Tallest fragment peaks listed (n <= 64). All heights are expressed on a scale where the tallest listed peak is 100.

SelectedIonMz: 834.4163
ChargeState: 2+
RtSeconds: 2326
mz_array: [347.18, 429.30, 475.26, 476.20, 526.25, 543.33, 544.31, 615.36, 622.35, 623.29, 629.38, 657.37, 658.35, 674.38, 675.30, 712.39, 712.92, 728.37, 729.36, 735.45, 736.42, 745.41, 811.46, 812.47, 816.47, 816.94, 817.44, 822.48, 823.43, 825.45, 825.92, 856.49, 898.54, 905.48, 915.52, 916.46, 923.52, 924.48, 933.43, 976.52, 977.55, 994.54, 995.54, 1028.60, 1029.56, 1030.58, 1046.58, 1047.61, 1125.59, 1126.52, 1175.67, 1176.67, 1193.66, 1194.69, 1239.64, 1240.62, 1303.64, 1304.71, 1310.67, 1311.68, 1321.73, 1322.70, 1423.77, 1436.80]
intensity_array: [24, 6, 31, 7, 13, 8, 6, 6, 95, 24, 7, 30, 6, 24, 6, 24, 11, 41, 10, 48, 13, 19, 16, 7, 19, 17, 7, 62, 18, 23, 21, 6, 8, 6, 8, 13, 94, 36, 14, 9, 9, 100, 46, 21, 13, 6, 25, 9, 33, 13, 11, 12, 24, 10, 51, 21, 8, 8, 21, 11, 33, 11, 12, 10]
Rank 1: LMLANMATSLFQN[Deamidated]GR
Probability correct: 95%
PTMs: deamidation on N13
Backbone bonds with an ion: 12 of 14
Taxon: Bifidobacterium longum
Measured neutral mass: 1666.818 Da
Ions assigned: 347.18 y3, 475.26 y4, 622.35 y5, 735.45 y6, 822.48 y7, 923.52 y8, 994.54 y9, 1125.59 y10, 1239.64 y11, 1310.67 y12, 1423.77 y13, 712.39 y13++, 429.30 b4, 543.33 b5, 674.38 b6, 745.41 b7, 933.43 b9, 1046.58 b10, 1193.66 b11, 1321.73 b12, 1436.80 b13, 976.52 y9-H2O, 526.25 b5-NH3, 657.37 b6-NH3, 728.37 b7-NH3, 915.52 b9-H2O, 916.46 b9-NH3, 1028.60 b10-H2O, 1175.67 b11-H2O, 1176.67 b11-NH3, 1303.64 b12-H2O, 1304.71 b12-NH3, 825.45 precursor-H2O++, 476.20 y4 M+1, 623.29 y5 M+1, 658.35 b6-NH3 M+1, 675.30 b6 M+1, 729.36 b7-NH3 M+1, 736.42 y6 M+1, 823.43 y7 M+1, 924.48 y8 M+1, 995.54 y9 M+1, 1047.61 b10 M+1, 1126.52 y10 M+1, 1194.69 b11 M+1, 1240.62 y11 M+1, 1311.68 y12 M+1, 1322.70 b12 M+1

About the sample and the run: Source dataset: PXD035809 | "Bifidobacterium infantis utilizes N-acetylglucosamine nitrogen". Species in the dataset: Bifidobacterium longum subsp. infantis and Bifidobacterium longum subsp. infantis ATCC 15697 = JCM 1222 = DSM 20088. Sample conditions: strain: ATCC 15697 (UMA 272); material: cells; medium: modified MRS with L-cysteine 0.03% only; time: mid-exponential phase. The sample was digested using trypsin. MS/MS acquired on Orbitrap Fusion. The fragment scans are low resolution (about ±0.5 m/z).